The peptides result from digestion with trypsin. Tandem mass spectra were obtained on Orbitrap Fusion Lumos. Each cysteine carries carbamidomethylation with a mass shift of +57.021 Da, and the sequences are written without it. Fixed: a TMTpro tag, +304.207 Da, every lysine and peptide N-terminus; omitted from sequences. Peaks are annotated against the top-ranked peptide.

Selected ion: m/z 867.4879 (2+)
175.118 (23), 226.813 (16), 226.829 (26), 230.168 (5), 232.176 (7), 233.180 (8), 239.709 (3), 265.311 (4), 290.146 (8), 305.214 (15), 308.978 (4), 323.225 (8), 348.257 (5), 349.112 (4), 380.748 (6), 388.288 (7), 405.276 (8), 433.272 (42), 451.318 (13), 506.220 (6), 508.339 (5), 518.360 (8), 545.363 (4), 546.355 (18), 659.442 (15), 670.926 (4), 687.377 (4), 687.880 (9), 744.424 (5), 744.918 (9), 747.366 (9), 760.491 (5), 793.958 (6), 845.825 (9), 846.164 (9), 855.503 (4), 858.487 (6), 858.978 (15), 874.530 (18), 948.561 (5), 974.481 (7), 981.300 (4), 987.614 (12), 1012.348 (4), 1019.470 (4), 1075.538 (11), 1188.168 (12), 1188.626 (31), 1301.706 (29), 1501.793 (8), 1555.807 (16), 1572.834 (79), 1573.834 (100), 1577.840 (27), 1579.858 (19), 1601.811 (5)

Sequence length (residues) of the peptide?
The peptide is 12 residues long.

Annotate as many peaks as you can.
| m/z | ion |
|---|---|
| 175.118 | y1 +R |
| 290.146 | y2 +D |
| 506.220 | y4 +SE |
| 747.366 | y6 +IQ |
| 974.481 | y8 +NI |
| 1075.538 | y9 +T |
| 1188.626 | y10 +L |
| 1301.706 | y11 +I |
| 433.272 | b1 +Q |
| 546.355 | b2 +I |
| 659.442 | b3 +L |
| 760.491 | b4 +T |
| 874.530 | b5 +N |
| 987.614 | b6 +I |
| 405.276 | a1 |
| 518.360 | a2 |
| 858.487 | precursor-H2O^2 |
| 858.978 | precursor-NH3^2 |
| 305.214 | whole tag |

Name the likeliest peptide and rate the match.
QILTNIIQSEDR (almost certain)

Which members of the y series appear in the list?
y1, y2, y4, y6, y8, y9, y10 and y11.

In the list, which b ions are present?
b1, b2, b3, b4, b5 and b6.

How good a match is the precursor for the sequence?
The mass error is -1.8 ppm, as the calculated m/z is 867.4895.